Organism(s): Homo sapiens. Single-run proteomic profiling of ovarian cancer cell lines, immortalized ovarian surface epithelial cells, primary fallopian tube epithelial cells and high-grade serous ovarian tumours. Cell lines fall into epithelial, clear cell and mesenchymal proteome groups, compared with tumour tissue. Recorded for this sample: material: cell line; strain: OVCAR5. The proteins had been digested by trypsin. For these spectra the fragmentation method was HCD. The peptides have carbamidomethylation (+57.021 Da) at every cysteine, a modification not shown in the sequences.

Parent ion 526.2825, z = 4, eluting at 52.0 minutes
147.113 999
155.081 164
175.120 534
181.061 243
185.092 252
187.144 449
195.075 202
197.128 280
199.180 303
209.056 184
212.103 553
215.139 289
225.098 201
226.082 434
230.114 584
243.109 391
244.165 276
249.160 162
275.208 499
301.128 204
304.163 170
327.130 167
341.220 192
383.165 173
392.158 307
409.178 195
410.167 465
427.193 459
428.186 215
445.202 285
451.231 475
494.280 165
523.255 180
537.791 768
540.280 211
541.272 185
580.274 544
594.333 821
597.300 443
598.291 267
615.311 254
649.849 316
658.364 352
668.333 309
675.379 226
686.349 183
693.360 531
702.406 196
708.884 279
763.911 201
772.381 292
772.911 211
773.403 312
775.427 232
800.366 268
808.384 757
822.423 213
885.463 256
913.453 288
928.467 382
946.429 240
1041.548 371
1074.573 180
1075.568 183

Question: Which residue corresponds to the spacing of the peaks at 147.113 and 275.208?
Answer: The two peaks differ by 128.095; this matches lysine (K), residue mass 128.095.

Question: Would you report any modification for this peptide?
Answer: No modification to report.

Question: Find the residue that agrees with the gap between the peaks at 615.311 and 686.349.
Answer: gap=71.038; residue=alanine (A); residue mass=71.037

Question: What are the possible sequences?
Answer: QNTTLGATQLSERPACVKK
P(correct): 99%
Alternatives: none close

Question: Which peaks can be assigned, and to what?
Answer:
mz,ion
147.11,y(1)+
187.14,int. TL-CO
197.13,int. TL-H2O
212.10,int. TQ-H2O
215.14,int. TL
225.10,b(2)-H2O+
226.08,b(2)-NH3+
230.11,int. TQ
243.11,b(2)+
275.21,y(2)+
327.13,b(3)-NH3+
427.19,b(4)-H2O+
445.20,b(4)+
494.28,y(8)++
537.79,y(9)++
540.28,b(5)-H2O+
594.33,y(10)++
597.30,b(6)-H2O+
598.29,b(6)-NH3+
615.31,b(6)+
649.85,y(11)-NH3++
658.36,y(11)++
668.33,b(7)-H2O+
686.35,b(7)+
702.41,y(6)+
708.88,y(12)++
763.91,y(14)-H2O++
772.91,y(14)++
1074.57,y(9)+
1075.57,y(9)+ isotope

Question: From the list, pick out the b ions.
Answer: b2, b4, b6 and b7.